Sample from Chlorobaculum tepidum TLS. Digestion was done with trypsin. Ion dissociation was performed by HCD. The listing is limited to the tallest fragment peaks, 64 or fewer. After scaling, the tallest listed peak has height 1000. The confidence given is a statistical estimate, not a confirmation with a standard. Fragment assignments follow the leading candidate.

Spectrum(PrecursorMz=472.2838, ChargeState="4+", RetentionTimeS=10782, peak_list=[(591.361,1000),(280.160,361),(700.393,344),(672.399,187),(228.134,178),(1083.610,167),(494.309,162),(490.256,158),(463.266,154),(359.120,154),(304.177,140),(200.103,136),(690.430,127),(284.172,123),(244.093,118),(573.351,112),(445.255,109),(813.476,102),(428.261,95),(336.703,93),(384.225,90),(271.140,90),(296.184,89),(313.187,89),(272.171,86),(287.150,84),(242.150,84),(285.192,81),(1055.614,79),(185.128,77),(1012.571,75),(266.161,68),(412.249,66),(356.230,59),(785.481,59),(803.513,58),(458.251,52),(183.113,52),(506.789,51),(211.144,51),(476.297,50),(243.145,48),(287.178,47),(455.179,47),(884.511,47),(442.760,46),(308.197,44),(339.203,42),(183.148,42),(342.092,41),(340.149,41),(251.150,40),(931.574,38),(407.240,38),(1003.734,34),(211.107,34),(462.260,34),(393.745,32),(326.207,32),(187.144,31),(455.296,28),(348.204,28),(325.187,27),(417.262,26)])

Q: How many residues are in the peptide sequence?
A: Peptide length = 17 residues.

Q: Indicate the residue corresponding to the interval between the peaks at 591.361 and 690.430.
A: The interval measures 99.069 and matches valine (V), residue mass 99.068.

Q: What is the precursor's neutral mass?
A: From (m/z − 1.00728) × 4 we get 1885.106 Da.

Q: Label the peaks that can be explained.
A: 591.361 y5, 700.393 b5, 672.399 a5, 1083.610 b10, 494.309 y4, 490.256 b3, 304.177 b2, 200.103 int AAG, 690.430 y6, 284.172 y2, 445.255 int PPLH, 813.476 b6, 271.140 int AAGA, 296.184 y5(2+), 313.187 int LAAG, 287.150 b2-NH3, 242.150 int GAL, 1055.614 a10, 185.128 int LA, 1012.571 b9, 266.161 y2-H2O, 785.481 a6, 803.513 y7, 506.789 b9(2+), 211.144 int PL, 476.297 y4-H2O, 884.511 b7, 442.760 b7(2+), 308.197 int PPL, 183.148 int PL-CO, 251.150 int LH, 931.574 y9, 407.240 b6(2+), 462.260 a3, 393.745 y7-NH3(2+), 348.204 int PLH

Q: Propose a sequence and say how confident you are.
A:
* FRWPLLAAGALVPPLHK, firm